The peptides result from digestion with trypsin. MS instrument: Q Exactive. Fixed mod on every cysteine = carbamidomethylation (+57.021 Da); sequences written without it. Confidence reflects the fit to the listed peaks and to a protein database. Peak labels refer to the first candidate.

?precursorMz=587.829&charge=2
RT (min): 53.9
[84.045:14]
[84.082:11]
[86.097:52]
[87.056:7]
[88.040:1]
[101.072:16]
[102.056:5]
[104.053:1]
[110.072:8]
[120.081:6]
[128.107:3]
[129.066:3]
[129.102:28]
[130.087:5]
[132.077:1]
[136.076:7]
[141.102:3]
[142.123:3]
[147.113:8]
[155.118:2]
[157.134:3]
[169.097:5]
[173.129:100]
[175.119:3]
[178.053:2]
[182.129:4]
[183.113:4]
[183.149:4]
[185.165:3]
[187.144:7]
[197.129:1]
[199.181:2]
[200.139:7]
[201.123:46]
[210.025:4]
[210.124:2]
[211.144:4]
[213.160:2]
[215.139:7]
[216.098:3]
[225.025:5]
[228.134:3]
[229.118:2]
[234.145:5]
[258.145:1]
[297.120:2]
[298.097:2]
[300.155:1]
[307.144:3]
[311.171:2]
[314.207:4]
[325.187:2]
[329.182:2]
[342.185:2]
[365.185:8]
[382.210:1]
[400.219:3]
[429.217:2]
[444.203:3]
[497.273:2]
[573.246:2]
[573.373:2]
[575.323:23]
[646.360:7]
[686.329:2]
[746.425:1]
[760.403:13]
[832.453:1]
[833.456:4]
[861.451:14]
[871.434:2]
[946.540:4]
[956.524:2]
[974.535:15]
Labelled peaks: 147.11 = y1 +K; 234.15 = y2 +S; 365.19 = y3 +M; 575.32 = y5 +PI; 646.36 = y6 +A; 760.40 = y7 +N; 861.45 = y8 +T; 974.54 = y9 +L; 201.12 = b2 +TV; 314.21 = b3 +L; 129.10 = y1-18; 130.09 = y1-17; 956.52 = y9-18; 183.11 = b2-18; 173.13 = a2; 141.10 = AP-28 internal; 169.10 = AP internal; 183.15 = PI-28 internal; 185.17 = VL-28 internal; 187.14 = LT-28 internal; 197.13 = LT-18 internal; 211.14 = PI internal; 213.16 = VL internal; 215.14 = LT internal; 216.10 = TN internal; 311.17 = LTN-18 internal; 329.18 = LTN internal; 342.19 = PIM internal; 400.22 = LTNA internal; 429.22 = PIMS internal; 84.08 = imm. K-17; 86.10 = imm. L/I; 87.06 = imm. N; 104.05 = imm. M
Sequence: TVLTNAPIMSK (prob. 0.99)
Mods: none | Chemical formula: C51H91N13O16S | Monoisotopic mass: 1173.6427 Da | Matched intensity: 74% | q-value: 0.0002 | Measured neutral mass: 1173.643 Da